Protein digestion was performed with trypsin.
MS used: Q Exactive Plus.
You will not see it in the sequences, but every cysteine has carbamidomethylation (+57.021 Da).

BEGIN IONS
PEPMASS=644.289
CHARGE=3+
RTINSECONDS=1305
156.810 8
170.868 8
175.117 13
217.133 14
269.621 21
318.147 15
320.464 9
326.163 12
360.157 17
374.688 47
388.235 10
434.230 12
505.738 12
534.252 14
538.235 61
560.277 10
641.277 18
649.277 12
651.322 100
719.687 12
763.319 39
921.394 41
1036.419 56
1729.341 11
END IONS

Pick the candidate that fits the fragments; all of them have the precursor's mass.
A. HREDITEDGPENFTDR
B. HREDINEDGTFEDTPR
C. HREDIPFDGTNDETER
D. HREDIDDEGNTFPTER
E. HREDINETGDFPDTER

C, HREDIPFDGTNDETER.

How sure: firm, 99%
Fragment assignments: 651.322 = b5 | 538.235 = b4 | 1036.419 = y9 | 374.688 = b6++ | 921.394 = y8 | 763.319 = y6 | 269.621 = b4++ | 360.157 = int PFD | 534.252 = y4 | 175.117 = y1 | 326.163 = b5++ | 505.738 = b8++ | 649.277 = y5